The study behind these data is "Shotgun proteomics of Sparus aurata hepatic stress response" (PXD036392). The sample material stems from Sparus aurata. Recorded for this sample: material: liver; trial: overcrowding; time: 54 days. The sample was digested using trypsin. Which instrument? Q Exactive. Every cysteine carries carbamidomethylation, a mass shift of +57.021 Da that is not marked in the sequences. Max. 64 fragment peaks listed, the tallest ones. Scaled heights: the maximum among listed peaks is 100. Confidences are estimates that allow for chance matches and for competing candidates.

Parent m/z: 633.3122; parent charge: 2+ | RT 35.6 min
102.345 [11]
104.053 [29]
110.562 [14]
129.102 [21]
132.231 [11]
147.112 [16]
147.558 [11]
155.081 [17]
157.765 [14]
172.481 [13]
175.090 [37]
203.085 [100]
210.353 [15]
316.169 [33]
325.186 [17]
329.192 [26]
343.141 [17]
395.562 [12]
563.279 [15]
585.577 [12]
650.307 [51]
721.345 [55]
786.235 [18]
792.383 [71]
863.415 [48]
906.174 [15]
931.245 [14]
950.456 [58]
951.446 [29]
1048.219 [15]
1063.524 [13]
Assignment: MALSAAASSTAER, confident, 99%
PTMs: none
Explained intensity: 62%
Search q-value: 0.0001
Taxon: Sparus aurata
Assignments: 104.053 [immonium M], 175.090 [a2], 203.085 [b2], 316.169 [b3], 563.279 [y5], 650.307 [y6], 721.345 [y7], 792.383 [y8], 863.415 [y9], 950.456 [y10], 1063.524 [y11]